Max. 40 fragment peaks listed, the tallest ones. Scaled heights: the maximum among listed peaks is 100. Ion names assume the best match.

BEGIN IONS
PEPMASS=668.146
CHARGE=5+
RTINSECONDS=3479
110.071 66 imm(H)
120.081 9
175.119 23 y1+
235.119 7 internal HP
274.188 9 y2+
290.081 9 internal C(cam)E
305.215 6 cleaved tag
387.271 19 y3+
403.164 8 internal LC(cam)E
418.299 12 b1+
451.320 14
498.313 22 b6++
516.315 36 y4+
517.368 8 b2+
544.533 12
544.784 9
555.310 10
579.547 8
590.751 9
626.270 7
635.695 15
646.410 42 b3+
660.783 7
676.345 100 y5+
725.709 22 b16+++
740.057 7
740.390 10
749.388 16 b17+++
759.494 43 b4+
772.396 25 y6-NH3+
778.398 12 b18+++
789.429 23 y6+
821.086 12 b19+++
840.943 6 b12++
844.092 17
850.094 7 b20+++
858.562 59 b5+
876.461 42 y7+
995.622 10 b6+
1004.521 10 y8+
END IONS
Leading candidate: (tmtpro)-LVEIVHPSQEEDRHSNASQSLC(cam)EIVR (prob. 99%)
Share of listed intensity explained: 83%; Bond coverage: 17 of 25; Protein match: Serine/threonine-protein phosphatase 6 regulatory subunit 3 (PPP6R3, Q5H9R7); Measured neutral mass: 3335.694 Da; Residues the ladder does not order: P7-D12, R13-N16

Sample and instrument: Sample source (organism): Homo sapiens. The digesting enzyme was trypsin. Which instrument and fragmentation? Orbitrap Exploris 480 and HCD.